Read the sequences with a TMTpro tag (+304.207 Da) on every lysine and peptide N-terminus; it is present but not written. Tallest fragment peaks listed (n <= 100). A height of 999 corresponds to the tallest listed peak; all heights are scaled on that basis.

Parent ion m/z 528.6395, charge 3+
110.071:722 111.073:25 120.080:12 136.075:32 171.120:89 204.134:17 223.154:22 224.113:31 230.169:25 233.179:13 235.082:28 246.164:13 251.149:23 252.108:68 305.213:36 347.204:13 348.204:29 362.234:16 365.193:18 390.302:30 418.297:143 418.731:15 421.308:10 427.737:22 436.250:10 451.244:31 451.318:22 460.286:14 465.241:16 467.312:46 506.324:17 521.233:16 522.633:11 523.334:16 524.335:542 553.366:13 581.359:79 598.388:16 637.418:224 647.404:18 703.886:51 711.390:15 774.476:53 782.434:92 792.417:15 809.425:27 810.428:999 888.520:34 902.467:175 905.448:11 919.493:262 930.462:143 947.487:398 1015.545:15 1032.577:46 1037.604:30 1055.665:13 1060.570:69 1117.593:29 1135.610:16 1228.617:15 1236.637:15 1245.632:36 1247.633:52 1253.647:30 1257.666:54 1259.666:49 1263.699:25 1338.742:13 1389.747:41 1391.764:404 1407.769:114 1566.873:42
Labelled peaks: -
Best hit: unassigned
Precursor neutral mass: 1582.897 Da

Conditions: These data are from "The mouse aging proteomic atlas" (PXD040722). The sample comes from Mus musculus. Recorded for this sample: strain: C57BL/6J; genotype: wild type; mixed in run: ages 6, 15, 24 and 30 months. Protease used: trypsin. The peptides were measured on Orbitrap Fusion Lumos.